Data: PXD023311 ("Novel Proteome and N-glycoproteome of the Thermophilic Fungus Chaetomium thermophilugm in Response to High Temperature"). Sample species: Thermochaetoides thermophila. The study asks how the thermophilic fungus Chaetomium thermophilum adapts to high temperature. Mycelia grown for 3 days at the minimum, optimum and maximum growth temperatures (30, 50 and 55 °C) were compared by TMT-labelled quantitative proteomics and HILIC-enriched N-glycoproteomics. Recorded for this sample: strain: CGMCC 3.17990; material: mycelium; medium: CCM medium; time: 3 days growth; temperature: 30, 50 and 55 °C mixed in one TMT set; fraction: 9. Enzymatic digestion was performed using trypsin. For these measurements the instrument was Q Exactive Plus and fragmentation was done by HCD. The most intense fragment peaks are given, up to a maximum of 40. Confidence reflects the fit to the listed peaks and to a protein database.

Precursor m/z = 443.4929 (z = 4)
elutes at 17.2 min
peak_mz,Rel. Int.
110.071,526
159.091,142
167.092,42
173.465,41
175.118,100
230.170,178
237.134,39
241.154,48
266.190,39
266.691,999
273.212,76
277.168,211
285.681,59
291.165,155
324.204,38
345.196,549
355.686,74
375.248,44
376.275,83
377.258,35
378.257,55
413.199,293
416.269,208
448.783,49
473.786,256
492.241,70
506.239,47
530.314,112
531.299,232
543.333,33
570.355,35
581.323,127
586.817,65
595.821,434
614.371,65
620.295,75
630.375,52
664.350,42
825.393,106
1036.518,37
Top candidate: (+229.16)-DVHEDWLDK(+229.16)R
ID confidence: 0.99
Modifications: a TMT 6/10/11-plex tag on the N-terminus and a TMT 6/10/11-plex tag on K9; Elemental formula: C73[13C]8H125N19[15N]2O23; Mass error: -2.3 ppm; Explained intensity: 81%; Bond coverage: 9 of 9; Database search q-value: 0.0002; Source protein: Squalene synthase (CTHT_0047830, G0SAU6); Residues: 229-238; Taxon: Chaetomium thermophilum; Neutral mass: 1769.942 Da
Peak assignments:
ion	m/z
y2²⁺	266.691
b1	345.196
imm(H)	110.071
y7²⁺	595.821
b5²⁺	413.199
y5²⁺	473.786
y6²⁺	531.299
a2	416.269
intact tag	230.170
b3²⁺	291.165
imm(W)	159.091
b3	581.323
b5	825.393
y1	175.118
b8²⁺	620.295
b4²⁺	355.686
y7-H2O²⁺	586.817
y3-NH3	630.375
b6²⁺	506.239
y8²⁺	664.350
internal VH	237.134
y3²⁺	324.204